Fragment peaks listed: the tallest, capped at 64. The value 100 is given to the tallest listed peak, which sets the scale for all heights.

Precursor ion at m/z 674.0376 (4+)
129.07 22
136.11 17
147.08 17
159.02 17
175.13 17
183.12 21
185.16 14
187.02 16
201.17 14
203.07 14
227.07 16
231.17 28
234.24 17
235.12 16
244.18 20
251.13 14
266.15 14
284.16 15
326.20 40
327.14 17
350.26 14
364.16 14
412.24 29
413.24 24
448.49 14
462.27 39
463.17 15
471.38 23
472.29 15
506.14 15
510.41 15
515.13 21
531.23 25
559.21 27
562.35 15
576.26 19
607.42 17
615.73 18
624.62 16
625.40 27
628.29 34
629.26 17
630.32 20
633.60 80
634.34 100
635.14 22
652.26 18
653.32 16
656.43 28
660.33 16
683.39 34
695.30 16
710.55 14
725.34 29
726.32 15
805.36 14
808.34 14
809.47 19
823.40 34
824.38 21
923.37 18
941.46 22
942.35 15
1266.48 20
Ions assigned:
y(1) 147.08
y(2) 234.24
y(3)^2 183.12
y(4) 462.27
y(5) 629.26
y(6) 726.32
y(7) 823.40
y(7)^2 412.24
b(4) 515.13
b(5) 652.26
b(8) 941.46
b(8)^2 471.38
b(10)^2 576.26
b(11) 1266.48
b(11)^2 633.60
b(12)^2 683.39
y(5)-H3PO4 531.23
y(5)-H3PO4^2 266.15
y(6)-H3PO4 628.29
y(7)-H3PO4 725.34
b(8)-H2O 923.37
a(3) 350.26
y(4) iso1 463.17
y(7) iso1 824.38
b(8) iso1 942.35
Top hit: DFDHHDSSPLDVFTEQPPS[Phospho]PMSK [confident]
Modifications: phosphorylation on S19
Precursor error: +2.2 ppm
Explained intensity: 44%
Bonds covered: 13 of 22
Protein: Transmembrane protein 131 (Tmem131, O70472)
Location: 1353-1375
Organism: Mus musculus
Neutral mass: 2692.121 Da
Residues the ladder does not order: D1-H4, D6-S8, P9-L10, F13-Q16

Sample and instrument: This one is from Mus musculus. Instrument = Orbitrap Fusion Lumos. The fragment scans are low resolution (about ±0.5 m/z).